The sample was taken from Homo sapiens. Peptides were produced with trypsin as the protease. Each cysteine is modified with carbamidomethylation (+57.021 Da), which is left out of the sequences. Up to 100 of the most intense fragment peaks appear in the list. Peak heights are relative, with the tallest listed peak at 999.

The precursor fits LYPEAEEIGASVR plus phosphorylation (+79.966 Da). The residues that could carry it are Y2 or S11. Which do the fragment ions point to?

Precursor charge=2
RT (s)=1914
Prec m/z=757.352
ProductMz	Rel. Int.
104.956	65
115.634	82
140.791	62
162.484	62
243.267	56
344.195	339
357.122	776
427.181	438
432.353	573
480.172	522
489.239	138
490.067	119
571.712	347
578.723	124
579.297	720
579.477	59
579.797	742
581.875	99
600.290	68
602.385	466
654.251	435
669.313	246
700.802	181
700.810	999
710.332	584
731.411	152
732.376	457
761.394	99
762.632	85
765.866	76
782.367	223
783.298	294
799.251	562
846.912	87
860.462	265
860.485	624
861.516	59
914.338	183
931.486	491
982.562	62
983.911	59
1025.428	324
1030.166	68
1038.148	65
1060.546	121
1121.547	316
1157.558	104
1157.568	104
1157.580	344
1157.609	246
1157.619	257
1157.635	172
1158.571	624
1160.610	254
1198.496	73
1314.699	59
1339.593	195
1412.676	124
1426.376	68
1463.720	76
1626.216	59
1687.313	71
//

Localized to Y2: LY[Phospho]PEAEEIGASVR. The modification must be on Y2, not on S11, to fit b2+ at 357.122, y11++ at 579.297 and y9+ at 931.486.

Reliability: 99%
Ion assignments: y7+ 731.411; y8+ 860.462; y9+ 931.486; y10+ 1060.546; y11+ 1157.580; y11++ 579.297; y12++ 700.810; b2+ 357.122; b5+ 654.251; b6+ 783.298; b8+ 1025.428; b12+ 1339.593; y3-NH3+ 344.195; internal PEAE 427.181; internal PEAEEI 669.313; y11++ isotope 579.797